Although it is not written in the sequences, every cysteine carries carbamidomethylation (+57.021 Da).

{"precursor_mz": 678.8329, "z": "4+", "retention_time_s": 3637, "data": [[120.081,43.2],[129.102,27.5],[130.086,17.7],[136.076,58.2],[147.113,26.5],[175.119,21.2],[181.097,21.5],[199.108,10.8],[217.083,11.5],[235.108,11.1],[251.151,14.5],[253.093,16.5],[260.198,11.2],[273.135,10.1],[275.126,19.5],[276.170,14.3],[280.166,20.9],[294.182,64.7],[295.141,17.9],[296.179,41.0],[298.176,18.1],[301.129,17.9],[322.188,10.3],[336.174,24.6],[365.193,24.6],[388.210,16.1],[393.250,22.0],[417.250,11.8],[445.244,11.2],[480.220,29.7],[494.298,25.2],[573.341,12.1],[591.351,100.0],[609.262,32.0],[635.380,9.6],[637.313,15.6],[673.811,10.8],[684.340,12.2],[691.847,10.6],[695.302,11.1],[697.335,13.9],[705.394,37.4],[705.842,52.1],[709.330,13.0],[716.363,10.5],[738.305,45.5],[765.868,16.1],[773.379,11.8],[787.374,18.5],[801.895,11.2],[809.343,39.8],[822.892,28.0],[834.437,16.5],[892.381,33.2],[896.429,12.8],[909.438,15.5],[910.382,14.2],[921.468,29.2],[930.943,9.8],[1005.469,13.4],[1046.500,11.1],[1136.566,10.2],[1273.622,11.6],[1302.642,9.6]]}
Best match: (+43.01)-ALHDEEATIIHHYAFSENPTVFK
Est. probability: 0.99
Molecular formula: C123H178N32O38; Intensity explained: 81%; Bonds covered: 18 of 22; Protein: Beta-1,3-glucosyltransferase (B3GLCT, Q6Y288); Location: 160-182; Species: Homo sapiens; Observed mass: 2711.302 Da
Explained peaks: imm. F 120.081 | y(1)-H2O 129.102 | y(1)-NH3 130.086 | imm. Y 136.076 | y(1) 147.113 | int. PT-H2O 181.097 | int. PT 199.108 | int. SE 217.083 | int. YA 235.108 | int. LH 251.151 | int. HD 253.093 | int. HY-CO 273.135 | int. HH 275.126 | y(2)-H2O 276.170 | int. PTV-H2O 280.166 | y(2) 294.182 | y(5)++ 296.179 | int. PTV 298.176 | int. HY 301.129 | b(3) 365.193 | int. IHH 388.210 | y(3) 393.250 | int. PTVF 445.244 | b(4) 480.220 | y(4) 494.298 | y(5)-H2O 573.341 | y(5) 591.351 | b(5) 609.262 | b(11)++ 637.313 | y(6) 705.394 | b(12)++ 705.842 | b(6) 738.305 | b(13)++ 787.374 | b(7) 809.343 | b(14)++ 822.892 | y(7) 834.437 | b(8)-H2O 892.381 | b(15)++ 896.429 | y(8) 921.468 | b(16)-H2O++ 930.943 | b(9)-H2O 1005.469 | b(10) 1136.566 | b(11) 1273.622 | y(11) 1302.642

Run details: The sample was prepared from Homo sapiens. Recorded for this sample: clinical group: histologically normal; time: adult; material: CD4+ T cells; extract: basic reversed-phase peptide fractionation; method: basic reversed-phase fractionation, LTQ Orbitrap Elite; fraction: 11. Enzyme: trypsin. The peptide ions were fragmented by HCD.